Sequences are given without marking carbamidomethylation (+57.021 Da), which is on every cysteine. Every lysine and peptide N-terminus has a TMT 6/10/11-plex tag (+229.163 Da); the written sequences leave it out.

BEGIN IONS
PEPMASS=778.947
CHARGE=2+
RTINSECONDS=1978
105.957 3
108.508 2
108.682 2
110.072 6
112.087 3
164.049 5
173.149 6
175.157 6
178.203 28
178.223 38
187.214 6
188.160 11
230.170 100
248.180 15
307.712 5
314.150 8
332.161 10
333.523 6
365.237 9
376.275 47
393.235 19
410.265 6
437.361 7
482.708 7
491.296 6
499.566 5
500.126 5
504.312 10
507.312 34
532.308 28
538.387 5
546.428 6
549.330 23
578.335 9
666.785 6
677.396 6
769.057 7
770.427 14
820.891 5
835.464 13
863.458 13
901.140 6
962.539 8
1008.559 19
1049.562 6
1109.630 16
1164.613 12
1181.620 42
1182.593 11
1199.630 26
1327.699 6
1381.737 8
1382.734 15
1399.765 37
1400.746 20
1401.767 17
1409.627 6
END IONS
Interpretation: YRPSFVSDK [confident]
Formula: C66[13C]8H115N15[15N]2O19; Bond coverage: 6 of 8
Assigned peaks: {"112.087": "imm(R-NH3)", "230.170": "intact tag", "314.150": "internal-PSF-H2O", "332.161": "internal-PSF", "365.237": "a1", "376.275": "y1", "393.235": "b1", "491.296": "y2", "532.308": "b2-NH3", "549.330": "b2", "578.335": "y3", "677.396": "y4", "770.427": "p-NH3++", "863.458": "b5-NH3", "962.539": "b6-NH3", "1008.559": "y7", "1049.562": "b7-NH3", "1181.620": "b8"}

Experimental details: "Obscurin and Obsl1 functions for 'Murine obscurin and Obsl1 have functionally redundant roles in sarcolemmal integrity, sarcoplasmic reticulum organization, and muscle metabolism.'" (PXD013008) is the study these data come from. Sampled organism(s): Mus musculus. Experimental condition: run type: fraction series; material: soleus muscle. Cleavage enzyme: trypsin. For these measurements the instrument was LTQ Orbitrap Elite and fragmentation was done by HCD.